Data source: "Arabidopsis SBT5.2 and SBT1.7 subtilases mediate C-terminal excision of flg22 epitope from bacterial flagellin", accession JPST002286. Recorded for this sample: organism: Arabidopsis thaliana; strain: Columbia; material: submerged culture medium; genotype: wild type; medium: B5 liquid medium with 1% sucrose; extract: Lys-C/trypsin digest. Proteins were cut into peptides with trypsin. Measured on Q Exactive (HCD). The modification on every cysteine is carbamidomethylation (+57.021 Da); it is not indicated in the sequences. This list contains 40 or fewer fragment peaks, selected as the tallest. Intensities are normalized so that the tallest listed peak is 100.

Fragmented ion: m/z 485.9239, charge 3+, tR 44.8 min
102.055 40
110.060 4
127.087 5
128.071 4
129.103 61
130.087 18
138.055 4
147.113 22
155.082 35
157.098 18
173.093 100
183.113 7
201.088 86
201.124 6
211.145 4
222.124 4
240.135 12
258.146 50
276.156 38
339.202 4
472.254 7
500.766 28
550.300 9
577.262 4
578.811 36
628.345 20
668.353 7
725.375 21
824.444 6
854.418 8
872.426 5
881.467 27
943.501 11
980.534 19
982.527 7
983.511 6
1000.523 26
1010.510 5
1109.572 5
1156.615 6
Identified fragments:
| m/z | ion |
|---|---|
| 147.113 | y1 |
| 276.156 | y2 |
| 577.262 | y4 |
| 943.501 | y7 |
| 472.254 | y7^2+ |
| 1000.523 | y8 |
| 500.766 | y8^2+ |
| 550.300 | y9^2+ |
| 1156.615 | y10 |
| 578.811 | y10^2+ |
| 628.345 | y11^2+ |
| 201.088 | b2 |
| 129.103 | y1-H2O |
| 130.087 | y1-NH3 |
| 258.146 | y2-H2O |
| 173.093 | a2 |
| 127.087 | internal-GP-CO |
| 155.082 | internal-GP |
| 157.098 | internal-VG |
| 211.145 | internal-PL |
| 668.353 | internal-PLRWD |
| 102.055 | imm(E) |
Proposed sequence: AEVGVGPLRWDEK
Estimated confidence: very high, 99%
Modifications: none
Calculated mass: 1454.7518 Da
Precursor error: -1.3 ppm
Matched intensity: 80%
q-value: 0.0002
Order not fixed by the main ion series: A1-E2, P7-R9, W10-D11